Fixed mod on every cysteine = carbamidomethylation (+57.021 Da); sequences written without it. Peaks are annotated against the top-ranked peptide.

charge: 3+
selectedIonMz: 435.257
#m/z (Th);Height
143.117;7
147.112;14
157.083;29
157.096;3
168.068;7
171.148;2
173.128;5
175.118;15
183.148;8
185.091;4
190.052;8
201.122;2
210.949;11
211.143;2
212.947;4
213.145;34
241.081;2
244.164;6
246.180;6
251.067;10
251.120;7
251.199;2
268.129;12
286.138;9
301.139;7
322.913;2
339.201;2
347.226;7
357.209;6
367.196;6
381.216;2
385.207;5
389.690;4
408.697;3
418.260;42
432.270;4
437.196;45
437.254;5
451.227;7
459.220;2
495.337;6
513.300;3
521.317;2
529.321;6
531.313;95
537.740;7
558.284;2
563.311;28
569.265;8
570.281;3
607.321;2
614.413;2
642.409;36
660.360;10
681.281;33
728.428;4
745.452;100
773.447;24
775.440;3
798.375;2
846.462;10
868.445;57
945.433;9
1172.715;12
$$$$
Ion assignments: y(1) +K at 147.11; y(2) +V at 246.18; y(3) +T at 347.23; y(5) +PS at 531.31; y(10) at 1172.72; b(4) at 563.31; b(5) +P at 660.36; b(6) +I at 773.45; y(5)-H2O at 513.30; a(2) at 251.12; a(6) at 745.45; PST-H2O internal at 268.13; PST internal at 286.14; PSTV internal at 385.21; FRK internal at 432.27; RKPI internal at 495.34; FRKP internal at 529.32
Candidate peptides:
  MFRKPIPSTVK - 99%
Modified residues: none | Monoisotopic mass: 1302.7482 Da | Explained intensity: 42% | Cleavages seen: 7 of 10 | Source protein: Collagen alpha-3(IV) chain (COL4A3, Q01955) | Protein positions: 1641-1651 | Taxon: Homo sapiens | Precursor neutral mass: 1302.749 Da | Order not fixed by the main ion series: F2-K4, P7-S8

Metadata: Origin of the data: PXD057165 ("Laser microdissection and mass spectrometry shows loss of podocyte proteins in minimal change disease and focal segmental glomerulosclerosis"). The sample was prepared from Homo sapiens. FFPE kidney sections on PEN slides, deparaffinized; glomeruli laser-microdissected; proteins extracted by heating at 98°C in Tris/zwittergent, reduced with TCEP, alkylated with iodoacetamide, digested with trypsin/LysC; label-free LC-MS/MS on Q Exactive. Digestion was done with trypsin. Tandem mass spectra were obtained on Q Exactive.